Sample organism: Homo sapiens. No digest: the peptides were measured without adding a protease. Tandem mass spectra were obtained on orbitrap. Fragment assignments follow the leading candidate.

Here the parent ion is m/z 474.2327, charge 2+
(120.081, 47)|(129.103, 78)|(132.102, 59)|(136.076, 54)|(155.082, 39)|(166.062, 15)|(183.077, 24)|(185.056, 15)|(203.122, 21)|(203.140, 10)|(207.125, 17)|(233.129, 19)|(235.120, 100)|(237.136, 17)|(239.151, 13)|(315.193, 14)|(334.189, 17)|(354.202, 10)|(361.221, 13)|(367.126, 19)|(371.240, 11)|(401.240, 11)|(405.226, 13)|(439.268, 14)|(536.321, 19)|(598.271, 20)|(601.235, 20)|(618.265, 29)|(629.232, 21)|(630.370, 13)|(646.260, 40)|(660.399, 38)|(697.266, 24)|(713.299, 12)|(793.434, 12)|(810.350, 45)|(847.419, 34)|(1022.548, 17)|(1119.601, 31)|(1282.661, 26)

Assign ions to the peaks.
y1 (132.10), y2 (203.14), y4 (439.27), y5 (536.32), b2 (183.08), b6 (646.26), b6-NH3 (629.23), a2 (155.08), a6 (618.27), internal PHV (334.19), internal PHVA (405.23)

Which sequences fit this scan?
(pyro)-QADNPHVAL 0.99